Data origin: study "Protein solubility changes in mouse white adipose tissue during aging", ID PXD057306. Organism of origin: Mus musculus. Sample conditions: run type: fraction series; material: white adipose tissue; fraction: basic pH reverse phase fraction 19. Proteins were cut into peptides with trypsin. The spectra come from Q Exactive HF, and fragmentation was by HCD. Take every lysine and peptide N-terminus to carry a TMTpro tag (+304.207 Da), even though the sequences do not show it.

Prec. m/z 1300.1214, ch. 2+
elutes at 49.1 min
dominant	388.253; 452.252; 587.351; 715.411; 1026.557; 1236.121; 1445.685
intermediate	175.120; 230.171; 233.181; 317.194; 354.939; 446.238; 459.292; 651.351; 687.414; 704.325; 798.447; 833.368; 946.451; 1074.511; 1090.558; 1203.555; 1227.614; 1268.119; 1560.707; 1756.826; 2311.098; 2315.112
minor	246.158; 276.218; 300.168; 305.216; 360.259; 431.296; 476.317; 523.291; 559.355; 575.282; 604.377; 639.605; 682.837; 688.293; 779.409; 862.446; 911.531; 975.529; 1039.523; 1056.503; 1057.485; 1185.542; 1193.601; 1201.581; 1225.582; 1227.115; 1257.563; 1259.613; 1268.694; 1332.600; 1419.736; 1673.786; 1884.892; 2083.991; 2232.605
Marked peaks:
175.12 y1+ +R
246.16 y2+ +A
317.19 y3+ +A
446.24 y4+ +E
575.28 y5+ +E
704.33 y6+ +E
833.37 y7+ +E
946.45 y8+ +L
1074.51 y9+ +Q
1203.56 y10+ +E
1332.60 y11+ +E
1445.69 y12+ +L
1560.71 y13+ +D
1673.79 y14+ +L
452.25 b1+ +M(+15.99)
523.29 b2+ +A
651.35 b3+ +Q
779.41 b4+ +Q
1039.52 b6+ +M(+15.99)L
300.17 y3-NH3+
1056.50 y9-H2O+
1057.49 y9-NH3+
1185.54 y10-H2O+
1756.83 y15-CH4SO+
1884.89 y16-CH4SO+
2083.99 y18-CH4SO+
459.29 b2-CH4SO+
587.35 b3-CH4SO+
715.41 b4-CH4SO+
862.45 b5-CH4SO+
975.53 b6-CH4SO+
1090.56 b7-CH4SO+
1268.12 prec-CH4SO++
305.22 tag ion
Peptide: M(+15.99)AQQM(+15.99)LDLEEQLEEEEAAR [99%]
PTMs: oxidation on M1 and oxidation on M5; Formula: C100[13C]7H176N26[15N]2O42S2; Precursor error: +6.5 ppm; Backbone bonds with an ion: 18 of 18; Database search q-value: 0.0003; Protein match: Myosin-11 (Myh11, O08638); Neutral mass: 2598.228 Da; Residues the ladder does not order: none